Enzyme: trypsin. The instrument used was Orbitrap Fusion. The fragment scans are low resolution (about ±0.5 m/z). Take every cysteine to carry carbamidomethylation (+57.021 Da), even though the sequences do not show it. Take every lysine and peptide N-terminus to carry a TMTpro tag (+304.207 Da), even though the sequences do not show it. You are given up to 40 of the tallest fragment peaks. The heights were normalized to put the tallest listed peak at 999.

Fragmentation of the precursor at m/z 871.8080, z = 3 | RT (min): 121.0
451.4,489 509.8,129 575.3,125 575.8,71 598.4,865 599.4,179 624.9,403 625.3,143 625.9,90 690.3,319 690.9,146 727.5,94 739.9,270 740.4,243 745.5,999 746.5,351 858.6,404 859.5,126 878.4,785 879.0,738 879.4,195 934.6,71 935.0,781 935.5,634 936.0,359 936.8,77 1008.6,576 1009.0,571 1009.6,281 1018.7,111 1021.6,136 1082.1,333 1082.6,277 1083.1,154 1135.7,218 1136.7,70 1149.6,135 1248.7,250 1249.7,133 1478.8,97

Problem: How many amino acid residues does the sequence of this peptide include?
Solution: It has 17 residues.

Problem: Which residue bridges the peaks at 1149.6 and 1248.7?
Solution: It works out to 99.1, which fits valine (V) (residue mass 99.1).

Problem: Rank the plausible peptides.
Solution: NLDSNAVMVMVNYIFFK (99%)

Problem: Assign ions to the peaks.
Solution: 451.4 (y1+) | 509.8 (b7++) | 575.3 (b8++) | 598.4 (y2+) | 599.4 (y2+ isotope) | 624.9 (b9++) | 690.3 (b10++) | 727.5 (y3-H2O+) | 739.9 (b11++) | 745.5 (y3+) | 746.5 (y3+ isotope) | 858.6 (y4+) | 859.5 (y4+ isotope) | 878.4 (b13++) | 935.0 (b14++) | 1008.6 (b15++) | 1018.7 (b7+) | 1021.6 (y5+) | 1082.1 (b16++) | 1135.7 (y6+) | 1136.7 (y6+ isotope) | 1149.6 (b8+) | 1248.7 (b9+) | 1249.7 (b9+ isotope) | 1478.8 (b11+)

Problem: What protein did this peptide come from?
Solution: Serpin family A member 5 (SERPINA5, A0A5F8AF89), residues 293 to 309 (shared; other genes: 2).

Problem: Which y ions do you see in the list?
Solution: y1, y2, y3, y4, y5 and y6.